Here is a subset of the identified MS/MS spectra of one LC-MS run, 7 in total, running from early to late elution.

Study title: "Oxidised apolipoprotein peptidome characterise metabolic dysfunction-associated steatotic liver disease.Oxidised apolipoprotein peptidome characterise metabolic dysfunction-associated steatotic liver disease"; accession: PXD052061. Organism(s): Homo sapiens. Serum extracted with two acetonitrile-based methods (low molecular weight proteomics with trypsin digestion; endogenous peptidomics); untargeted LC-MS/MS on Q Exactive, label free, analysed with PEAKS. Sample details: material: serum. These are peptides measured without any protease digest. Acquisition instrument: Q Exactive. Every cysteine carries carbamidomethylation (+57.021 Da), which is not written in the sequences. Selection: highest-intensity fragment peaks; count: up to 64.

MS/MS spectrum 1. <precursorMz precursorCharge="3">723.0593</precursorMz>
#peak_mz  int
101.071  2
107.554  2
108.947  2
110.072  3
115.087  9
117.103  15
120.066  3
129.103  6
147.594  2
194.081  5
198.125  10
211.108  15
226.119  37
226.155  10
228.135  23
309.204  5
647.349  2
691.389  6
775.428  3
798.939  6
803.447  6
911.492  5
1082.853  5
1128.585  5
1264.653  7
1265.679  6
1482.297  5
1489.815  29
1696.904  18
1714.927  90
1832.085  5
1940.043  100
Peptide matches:
  VQPQPQPKPQVQLHVQSQT: 90%
Modified residues: none | Intensity explained: 78% | Backbone bonds with an ion: 5 of 18 | Organism: Homo sapiens | Stretches of unproven order: V1-Q2, P3-Q4, P5-Q6, P7-H14, V15-Q18
Matched peaks: Q immonium = 101.071; H immonium = 110.072; y1 = 120.066; internal-QP-CO = 198.125; b2-NH3 = 211.108; internal-QP = 226.119; internal-PK = 226.155; b2 = 228.135; y17+++ = 647.349; b14++ = 803.447; y13 = 1489.815; y15-H2O = 1696.904; y15 = 1714.927; y17 = 1940.043

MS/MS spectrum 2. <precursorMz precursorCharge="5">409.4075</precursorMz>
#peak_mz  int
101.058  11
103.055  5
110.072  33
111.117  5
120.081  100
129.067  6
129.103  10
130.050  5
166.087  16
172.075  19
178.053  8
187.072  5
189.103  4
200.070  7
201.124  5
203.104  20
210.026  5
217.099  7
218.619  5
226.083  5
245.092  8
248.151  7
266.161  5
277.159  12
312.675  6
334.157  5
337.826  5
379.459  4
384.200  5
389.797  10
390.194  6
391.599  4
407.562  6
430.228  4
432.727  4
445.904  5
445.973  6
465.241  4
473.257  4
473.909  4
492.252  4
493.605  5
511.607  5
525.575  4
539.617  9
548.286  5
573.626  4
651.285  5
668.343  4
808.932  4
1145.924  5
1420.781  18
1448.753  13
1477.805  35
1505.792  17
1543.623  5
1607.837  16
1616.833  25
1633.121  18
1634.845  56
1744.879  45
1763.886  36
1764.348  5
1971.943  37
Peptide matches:
  HKSEVAHRFKDLGEENF: 99%
Modified residues: none | Intensity explained: 46% | Backbone bonds with an ion: 8 of 16 | Organism: Homo sapiens | Stretches of unproven order: H1-K2, S3-R8, F9-K10, L12-G13
Matched peaks: H immonium = 110.072; F immonium = 120.081; y1 = 166.087; internal-GE = 187.072; b2-H2O = 248.151; b2 = 266.161; b10+++ = 407.562; b11+++ = 445.904; b8++ = 473.257; b11++ = 668.343; b14-H2O++ = 808.932; a13 = 1477.805; b13 = 1505.792; b14-H2O = 1616.833; b14 = 1634.845; b15 = 1763.886

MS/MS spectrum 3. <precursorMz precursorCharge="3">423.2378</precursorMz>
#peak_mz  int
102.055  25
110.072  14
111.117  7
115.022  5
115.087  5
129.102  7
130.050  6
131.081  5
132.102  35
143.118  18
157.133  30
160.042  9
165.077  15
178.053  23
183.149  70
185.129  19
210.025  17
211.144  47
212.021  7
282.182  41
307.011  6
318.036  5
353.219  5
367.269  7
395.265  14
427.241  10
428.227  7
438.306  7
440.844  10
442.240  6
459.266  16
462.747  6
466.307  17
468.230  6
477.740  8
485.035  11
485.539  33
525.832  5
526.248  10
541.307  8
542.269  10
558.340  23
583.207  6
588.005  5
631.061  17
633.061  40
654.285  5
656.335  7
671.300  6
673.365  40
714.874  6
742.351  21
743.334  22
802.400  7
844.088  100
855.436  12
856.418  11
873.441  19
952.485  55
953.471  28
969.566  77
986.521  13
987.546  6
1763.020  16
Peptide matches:
  LAPLAEDVRGNL: 99%
Modified residues: none | Intensity explained: 34% | Backbone bonds with an ion: 8 of 11 | Organism: Homo sapiens | Stretches of unproven order: L1-A2, R9-N11
Matched peaks: E immonium = 102.055; y1 = 132.102; a2 = 157.133; b2 = 185.129; b3 = 282.182; internal-APLA = 353.219; a4 = 367.269; b4 = 395.265; internal-VRGN = 427.241; y8-H2O++ = 428.227; a5 = 438.306; y4-NH3 = 442.240; y4 = 459.266; b5 = 466.307; internal-PLAED = 526.248; y5-NH3 = 541.307; y5 = 558.340; y6-NH3 = 656.335; y6 = 673.365; y7 = 802.400; y8-H2O = 855.436; y8-NH3 = 856.418; y8 = 873.441; y9 = 986.521

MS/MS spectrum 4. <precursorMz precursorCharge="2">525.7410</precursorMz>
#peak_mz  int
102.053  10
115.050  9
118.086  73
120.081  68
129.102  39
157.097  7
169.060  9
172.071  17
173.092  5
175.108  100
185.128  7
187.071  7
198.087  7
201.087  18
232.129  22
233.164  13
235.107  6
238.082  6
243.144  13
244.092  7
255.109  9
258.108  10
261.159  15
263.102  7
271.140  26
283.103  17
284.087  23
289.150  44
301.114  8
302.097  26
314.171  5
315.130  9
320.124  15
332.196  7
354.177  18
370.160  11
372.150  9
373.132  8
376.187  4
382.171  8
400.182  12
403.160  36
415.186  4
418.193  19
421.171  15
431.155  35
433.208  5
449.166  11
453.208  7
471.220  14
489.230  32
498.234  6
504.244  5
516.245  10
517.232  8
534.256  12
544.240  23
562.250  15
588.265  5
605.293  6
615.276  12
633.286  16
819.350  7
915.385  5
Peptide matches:
  EGDFLAEGGGV: 99%
Modified residues: none | Intensity explained: 79% | Backbone bonds with an ion: 9 of 10 | Organism: Homo sapiens | Stretches of unproven order: E1-G2
Matched peaks: a1 = 102.053; internal-GG = 115.050; y1 = 118.086; F immonium = 120.081; y2-H2O = 157.097; b2-H2O = 169.060; internal-GGG = 172.071; internal-AE-CO = 173.092; y2 = 175.108; internal-LA = 185.128; b2 = 187.071; internal-AE = 201.087; y3 = 232.129; internal-FL-CO = 233.164; internal-DF-CO = 235.107; internal-EGG = 244.092; internal-AEG = 258.108; internal-FL = 261.159; internal-DF = 263.102; y4-H2O = 271.140; b3-H2O = 284.087; y4 = 289.150; internal-EGGG = 301.114; b3 = 302.097; internal-LAE = 314.171; internal-AEGG = 315.130; internal-GDF = 320.124; internal-FLA = 332.196; internal-DFL = 376.187; y5-H2O = 400.182; y5 = 418.193; a4 = 421.171; b4-H2O = 431.155; internal-GDFL = 433.208; b4 = 449.166; y6-H2O = 471.220; y6 = 489.230; p-NH3++ = 517.232; a5 = 534.256; b5-H2O = 544.240; b5 = 562.250; a6 = 605.293; b6-H2O = 615.276; b6 = 633.286; b8 = 819.350; b10-H2O = 915.385

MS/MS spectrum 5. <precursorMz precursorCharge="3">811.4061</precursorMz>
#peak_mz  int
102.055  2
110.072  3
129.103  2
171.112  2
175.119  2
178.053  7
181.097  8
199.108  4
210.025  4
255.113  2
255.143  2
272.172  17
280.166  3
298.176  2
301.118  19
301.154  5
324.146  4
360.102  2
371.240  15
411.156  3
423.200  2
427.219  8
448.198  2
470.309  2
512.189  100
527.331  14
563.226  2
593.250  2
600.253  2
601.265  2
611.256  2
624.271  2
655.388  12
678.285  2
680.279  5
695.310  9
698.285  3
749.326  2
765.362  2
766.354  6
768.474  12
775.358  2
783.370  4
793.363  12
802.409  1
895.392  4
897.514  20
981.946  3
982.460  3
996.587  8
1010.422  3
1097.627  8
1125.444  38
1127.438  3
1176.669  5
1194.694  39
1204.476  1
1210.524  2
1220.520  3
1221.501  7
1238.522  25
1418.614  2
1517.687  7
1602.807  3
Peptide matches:
  PPNNSNAAEDDLPTVELQGVVPR: 99%
Modified residues: none | Intensity explained: 59% | Backbone bonds with an ion: 18 of 22 | Organism: Homo sapiens | Stretches of unproven order: P1-N4, S5-N6
Matched peaks: E immonium = 102.055; internal-PT-CO = 171.112; y1 = 175.119; internal-PT-H2O = 181.097; internal-PT = 199.108; y2-NH3 = 255.143; y2 = 272.172; internal-PTV-H2O = 280.166; internal-PTV = 298.176; internal-EDD = 360.102; y3 = 371.240; b4 = 423.200; internal-DLPT = 427.219; y4 = 470.309; y5 = 527.331; b6 = 624.271; y6 = 655.388; b7-NH3 = 678.285; b7 = 695.310; b8-NH3 = 749.326; b8 = 766.354; y7 = 768.474; b9 = 895.392; y8 = 897.514; y9 = 996.587; b10 = 1010.422; y10 = 1097.627; b11 = 1125.444; y11-H2O = 1176.669; y11 = 1194.694; b12-H2O = 1220.520; b12-NH3 = 1221.501; b12 = 1238.522; b14-H2O = 1418.614; b15-H2O = 1517.687

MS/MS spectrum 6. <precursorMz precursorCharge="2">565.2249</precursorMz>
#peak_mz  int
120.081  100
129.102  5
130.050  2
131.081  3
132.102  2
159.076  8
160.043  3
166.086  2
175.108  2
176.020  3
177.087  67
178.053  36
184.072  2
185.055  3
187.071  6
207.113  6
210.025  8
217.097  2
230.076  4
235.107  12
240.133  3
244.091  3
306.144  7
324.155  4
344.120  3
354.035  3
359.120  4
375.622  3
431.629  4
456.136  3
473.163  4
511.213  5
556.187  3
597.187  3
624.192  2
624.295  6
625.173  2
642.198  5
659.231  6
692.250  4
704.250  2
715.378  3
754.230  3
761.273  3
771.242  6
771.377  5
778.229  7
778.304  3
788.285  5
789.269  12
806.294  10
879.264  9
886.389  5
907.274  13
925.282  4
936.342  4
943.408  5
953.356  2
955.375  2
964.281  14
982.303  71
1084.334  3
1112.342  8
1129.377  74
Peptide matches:
  NDNEEGFFSA: 95%
Modified residues: none | Intensity explained: 40% | Backbone bonds with an ion: 6 of 9 | Organism: Homo sapiens | Stretches of unproven order: N1-D2, E5-G6, S9-A10
Matched peaks: F immonium = 120.081; y2-H2O = 159.076; y2 = 177.087; b2 = 230.076; y3-H2O = 306.144; y3 = 324.155; b3 = 344.120; internal-DNE = 359.120; b4-NH3 = 456.136; b4 = 473.163; b6-NH3 = 642.198; b6 = 659.231; a7 = 778.304; b7-H2O = 788.285; b7-NH3 = 789.269; b7 = 806.294; b8-NH3 = 936.342; b8 = 953.356

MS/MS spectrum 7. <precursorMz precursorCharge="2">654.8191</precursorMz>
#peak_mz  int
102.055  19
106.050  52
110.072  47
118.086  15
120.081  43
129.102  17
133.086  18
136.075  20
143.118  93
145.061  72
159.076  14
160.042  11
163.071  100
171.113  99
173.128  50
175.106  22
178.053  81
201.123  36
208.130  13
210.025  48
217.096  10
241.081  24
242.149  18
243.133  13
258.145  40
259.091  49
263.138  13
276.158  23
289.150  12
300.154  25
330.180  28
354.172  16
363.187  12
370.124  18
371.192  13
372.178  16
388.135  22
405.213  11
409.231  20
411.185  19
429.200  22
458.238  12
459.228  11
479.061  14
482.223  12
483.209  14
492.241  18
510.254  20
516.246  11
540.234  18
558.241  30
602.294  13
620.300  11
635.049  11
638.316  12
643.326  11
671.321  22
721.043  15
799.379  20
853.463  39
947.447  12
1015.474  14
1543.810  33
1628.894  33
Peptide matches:
  GLEEELQFSLGS: 99%
Modified residues: none | Intensity explained: 63% | Backbone bonds with an ion: 10 of 11 | Stretches of unproven order: G1-L2
Matched peaks: E immonium = 102.055; y1 = 106.050; F immonium = 120.081; a2 = 143.118; y2-H2O = 145.061; y2 = 163.071; b2 = 171.113; internal-SL-CO = 173.128; internal-SL = 201.123; internal-EE-H2O = 241.081; internal-LQ = 242.149; internal-LE = 243.133; y3-H2O = 258.145; internal-EE = 259.091; y3 = 276.158; b3 = 300.154; y4 = 363.187; internal-EEE-H2O = 370.124; internal-ELQ = 371.192; internal-LEE = 372.178; internal-EEE = 388.135; internal-FSLG = 405.213; b4-H2O = 411.185; b4 = 429.200; y5-H2O = 492.241; y5 = 510.254; b5-H2O = 540.234; b5 = 558.241; y6-H2O = 620.300; y6 = 638.316; a6 = 643.326; b6 = 671.321; b7 = 799.379; b9-H2O = 1015.474